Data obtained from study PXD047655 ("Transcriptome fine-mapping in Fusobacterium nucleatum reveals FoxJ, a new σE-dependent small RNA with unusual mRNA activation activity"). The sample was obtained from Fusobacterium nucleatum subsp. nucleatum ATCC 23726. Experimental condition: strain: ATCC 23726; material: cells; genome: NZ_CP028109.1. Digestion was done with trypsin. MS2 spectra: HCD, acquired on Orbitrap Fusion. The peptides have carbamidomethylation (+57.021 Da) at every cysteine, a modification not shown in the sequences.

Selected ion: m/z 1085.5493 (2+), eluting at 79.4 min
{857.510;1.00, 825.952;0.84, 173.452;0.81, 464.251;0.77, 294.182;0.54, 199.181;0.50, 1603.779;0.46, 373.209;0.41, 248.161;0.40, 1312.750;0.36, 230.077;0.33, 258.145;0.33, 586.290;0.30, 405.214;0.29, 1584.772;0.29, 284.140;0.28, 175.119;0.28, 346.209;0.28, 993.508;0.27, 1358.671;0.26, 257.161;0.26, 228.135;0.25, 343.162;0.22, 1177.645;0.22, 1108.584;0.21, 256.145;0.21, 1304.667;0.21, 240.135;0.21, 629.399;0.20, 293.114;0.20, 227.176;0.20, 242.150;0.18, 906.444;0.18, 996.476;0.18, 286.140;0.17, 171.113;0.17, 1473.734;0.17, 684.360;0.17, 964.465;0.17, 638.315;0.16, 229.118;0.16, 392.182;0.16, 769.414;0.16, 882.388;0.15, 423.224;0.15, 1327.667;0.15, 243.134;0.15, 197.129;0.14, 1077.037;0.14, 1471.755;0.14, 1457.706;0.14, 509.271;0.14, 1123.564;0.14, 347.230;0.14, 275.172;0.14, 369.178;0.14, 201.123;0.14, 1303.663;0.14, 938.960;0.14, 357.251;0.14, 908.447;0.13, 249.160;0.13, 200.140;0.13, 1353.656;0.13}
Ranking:
1) LLNNDELMIRDEKYEFK: fairly high
Chemical formula: C96H152N24O31S
Monoisotopic mass: 2169.0776 Da
Explained intensity: 18%
Protein match: Nicotinate phosphoribosyltransferase (pncB, D5RBZ8)
Taxon: Fusobacterium nucleatum
Order taken from the database: N3-E6, M8-D11, E12-K13, F16-K17
Fragment ions: y(2) = 294.182, a(2) = 199.181, y(4) = 586.290, y(3)-H2O = 405.214, y(10) = 1358.671, b(2) = 227.176, y(14)-H2O(2+) = 906.444, y(3) = 423.224, b(11) = 1327.667, precursor-NH3(2+) = 1077.037, y(11) = 1471.755, b(15)(2+) = 938.960
Further peaks fit a co-eluting peptide: GALDNLTETEKLEDEYAQK, charge 2, m/z 1084.02; its peaks: b(3) = 242.150, y(2) = 275.172, y(3) = 346.209, y(4) = 509.271, y(5) = 638.315, y(7) = 882.388, y(9) = 1123.564, y(11) = 1353.656